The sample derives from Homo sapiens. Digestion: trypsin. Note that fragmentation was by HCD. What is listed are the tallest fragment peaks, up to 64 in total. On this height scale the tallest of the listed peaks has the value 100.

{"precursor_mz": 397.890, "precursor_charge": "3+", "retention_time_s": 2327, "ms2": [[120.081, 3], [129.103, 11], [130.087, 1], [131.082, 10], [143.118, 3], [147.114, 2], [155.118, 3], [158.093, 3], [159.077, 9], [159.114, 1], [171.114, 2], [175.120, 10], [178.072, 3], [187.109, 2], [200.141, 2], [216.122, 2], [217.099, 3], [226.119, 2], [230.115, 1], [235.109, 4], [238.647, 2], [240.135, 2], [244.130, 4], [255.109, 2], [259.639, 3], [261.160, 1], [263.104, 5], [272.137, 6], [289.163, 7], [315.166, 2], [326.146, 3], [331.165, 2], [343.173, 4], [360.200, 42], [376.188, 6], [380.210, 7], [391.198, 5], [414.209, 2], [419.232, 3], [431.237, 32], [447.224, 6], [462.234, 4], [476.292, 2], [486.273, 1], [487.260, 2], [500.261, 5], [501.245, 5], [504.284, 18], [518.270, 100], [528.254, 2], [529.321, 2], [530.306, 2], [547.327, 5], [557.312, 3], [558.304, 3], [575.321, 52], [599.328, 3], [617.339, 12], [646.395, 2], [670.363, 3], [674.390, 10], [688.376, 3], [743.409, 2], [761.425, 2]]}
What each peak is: 175.12 y1, 289.16 y2, 360.20 y3, 431.24 y4, 216.12 y4^2, 518.27 y5, 259.64 y5^2, 617.34 y6, 688.38 y7, 244.13 b2, 391.20 b3, 504.28 b4, 575.32 b5, 674.39 b6, 761.43 b7, 158.09 y1-NH3, 272.14 y2-NH3, 343.17 y3-NH3, 414.21 y4-NH3, 500.26 y5-H2O, 501.25 y5-NH3, 599.33 y6-H2O, 670.36 y7-H2O, 226.12 b2-H2O, 486.27 b4-H2O, 487.26 b4-NH3, 557.31 b5-H2O, 743.41 b7-H2O, 476.29 a4, 547.33 a5, 646.40 a6, 131.08 int. SA-CO, 143.12 int. AV-CO, 159.08 int. SA, 159.11 int. VS-CO, 171.11 int. AV, 187.11 int. VS, 230.12 int. SAA, 235.11 int. N[Deamidated]F-CO, 261.16 int. FI, 263.10 int. N[Deamidated]F, 376.19 int. N[Deamidated]FI, 447.22 int. N[Deamidated]FIA, 120.08 Imm-F
Top hit: KN[Deamidated]FIAVSAANR, confident, 99%
Formula: C52H86N16O16
Theoretical neutral mass: 1190.6408 Da
From protein: Myosin light chain kinase 2, skeletal/cardiac muscle (MYLK2, Q9H1R3)
Residues: 571-581
Taxon: Homo sapiens
Neutral mass: 1190.648 Da